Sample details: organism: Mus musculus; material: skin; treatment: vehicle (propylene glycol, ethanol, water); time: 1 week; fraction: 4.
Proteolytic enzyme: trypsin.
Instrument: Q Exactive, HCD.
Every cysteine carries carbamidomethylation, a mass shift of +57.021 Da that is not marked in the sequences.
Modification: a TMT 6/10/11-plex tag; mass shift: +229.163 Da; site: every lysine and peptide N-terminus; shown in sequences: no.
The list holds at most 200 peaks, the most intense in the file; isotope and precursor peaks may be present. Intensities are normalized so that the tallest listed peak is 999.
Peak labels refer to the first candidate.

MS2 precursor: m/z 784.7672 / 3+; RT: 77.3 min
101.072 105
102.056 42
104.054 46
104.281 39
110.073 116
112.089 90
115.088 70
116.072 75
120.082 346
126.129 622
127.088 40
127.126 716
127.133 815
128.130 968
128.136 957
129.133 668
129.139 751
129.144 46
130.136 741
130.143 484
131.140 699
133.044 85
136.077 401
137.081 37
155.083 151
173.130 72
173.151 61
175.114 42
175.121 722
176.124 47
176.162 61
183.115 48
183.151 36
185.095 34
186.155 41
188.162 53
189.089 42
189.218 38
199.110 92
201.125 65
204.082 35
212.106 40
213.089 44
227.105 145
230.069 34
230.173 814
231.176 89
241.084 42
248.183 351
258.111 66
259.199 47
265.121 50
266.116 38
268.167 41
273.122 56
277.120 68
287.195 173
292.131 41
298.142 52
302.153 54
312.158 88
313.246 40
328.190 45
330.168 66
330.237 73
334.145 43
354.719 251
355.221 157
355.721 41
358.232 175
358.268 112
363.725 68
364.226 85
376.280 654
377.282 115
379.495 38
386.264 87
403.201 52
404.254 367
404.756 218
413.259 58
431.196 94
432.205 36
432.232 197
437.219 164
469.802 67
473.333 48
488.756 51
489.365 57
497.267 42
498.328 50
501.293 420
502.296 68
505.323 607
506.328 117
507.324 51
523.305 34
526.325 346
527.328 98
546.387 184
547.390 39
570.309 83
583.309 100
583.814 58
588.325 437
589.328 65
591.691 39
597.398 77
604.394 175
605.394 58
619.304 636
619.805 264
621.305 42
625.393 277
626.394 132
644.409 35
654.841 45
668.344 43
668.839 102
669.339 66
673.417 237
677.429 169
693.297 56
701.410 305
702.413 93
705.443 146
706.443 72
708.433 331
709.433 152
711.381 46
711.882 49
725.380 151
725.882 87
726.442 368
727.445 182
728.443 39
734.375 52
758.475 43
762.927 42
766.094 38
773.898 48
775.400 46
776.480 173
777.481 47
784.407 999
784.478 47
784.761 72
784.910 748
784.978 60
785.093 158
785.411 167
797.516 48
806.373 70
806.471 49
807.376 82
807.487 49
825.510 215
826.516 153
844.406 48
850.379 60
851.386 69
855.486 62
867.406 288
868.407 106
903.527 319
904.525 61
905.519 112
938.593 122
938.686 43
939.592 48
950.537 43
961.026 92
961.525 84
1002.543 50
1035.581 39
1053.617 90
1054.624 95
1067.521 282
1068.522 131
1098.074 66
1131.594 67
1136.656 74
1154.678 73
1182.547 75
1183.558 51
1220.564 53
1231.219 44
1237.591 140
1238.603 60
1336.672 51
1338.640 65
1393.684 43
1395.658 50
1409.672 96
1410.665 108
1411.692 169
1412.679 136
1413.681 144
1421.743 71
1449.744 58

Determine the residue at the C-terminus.
Lysine, i.e. K.

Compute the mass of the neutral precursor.
Neutral mass = 3 × (m/z − 1.00728) = 2351.280 Da.

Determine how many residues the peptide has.
Peptide length = 16 residues.

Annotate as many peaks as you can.
  376.28 y1
  489.37 y2
  546.39 y3
  677.43 y4
  806.47 y5
  903.53 y6
  961.03 y14++
  432.23 b2
  497.27 b6++
  1237.59 b8
  619.30 b8++
  1336.67 b9
  668.84 b9++
  1449.74 b10
  725.38 b10++
  358.27 y1-H2O
  734.38 b4-NH3
  488.76 b6-NH3++
  1220.56 b8-NH3
  784.76 parent+++
  328.19 int DVL
  431.20 int EMGI
  102.06 E immonium
  104.05 M immonium
  112.09 R-NH3 immonium
  136.08 Y immonium
  230.17 cleaved tag
  126.13 reporter ion
  127.13 reporter ion
  127.13 reporter ion
  128.13 reporter ion
  128.14 reporter ion
  129.13 reporter ion
  129.14 reporter ion
  129.14 reporter ion
  130.14 reporter ion
  130.14 reporter ion
  131.14 reporter ion
  137.08 Y immonium iso1
  231.18 cleaved tag iso1
  377.28 y1 iso1
  547.39 y3 iso1
  619.81 b8++ iso1
  669.34 b9++ iso1
  725.88 b10++ iso1
  785.09 parent+++ iso1
  904.53 y6 iso1
  961.53 y14++ iso1
  1238.60 b8 iso1

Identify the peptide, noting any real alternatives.
1. SDYRLEEDVLPEMGIK | 99%

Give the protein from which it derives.
Serine (or cysteine) peptidase inhibitor, clade A, member 3K (Serpina3k, A0A0R4J0I1, Mus musculus), residues 319 to 334.

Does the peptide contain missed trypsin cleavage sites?
1, C-terminal to R4.